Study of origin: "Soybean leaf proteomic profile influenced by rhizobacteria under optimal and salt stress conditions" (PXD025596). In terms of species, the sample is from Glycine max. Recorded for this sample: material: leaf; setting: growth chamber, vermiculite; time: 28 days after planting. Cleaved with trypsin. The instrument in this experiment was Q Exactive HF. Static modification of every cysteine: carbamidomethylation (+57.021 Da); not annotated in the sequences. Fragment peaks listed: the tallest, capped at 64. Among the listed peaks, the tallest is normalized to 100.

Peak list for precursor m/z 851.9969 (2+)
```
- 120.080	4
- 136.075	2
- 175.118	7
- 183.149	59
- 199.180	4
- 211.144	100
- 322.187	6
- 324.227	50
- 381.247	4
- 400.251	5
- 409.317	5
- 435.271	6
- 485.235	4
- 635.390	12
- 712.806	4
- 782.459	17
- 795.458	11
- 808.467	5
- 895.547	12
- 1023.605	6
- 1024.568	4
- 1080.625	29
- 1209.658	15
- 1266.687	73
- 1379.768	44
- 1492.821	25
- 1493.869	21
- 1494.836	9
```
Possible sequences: {"IPIIGEGQLFSILFR": "99%"}
Mods: none | Monoisotopic mass: 1701.9818 Da | Mass error: -1.5 ppm | Explained intensity: 85% | Residues whose order the peaks leave open: S11-I12
Fragment matches:
mz,ion
175.12,y1
322.19,y2
435.27,y3
635.39,y5
782.46,y6
895.55,y7
1023.61,y8
1080.63,y9
1209.66,y10
1266.69,y11
1379.77,y12
795.46,y14++
211.14,b2
324.23,b3
808.47,b8
183.15,a2
381.25,internal PIIG
120.08,F immonium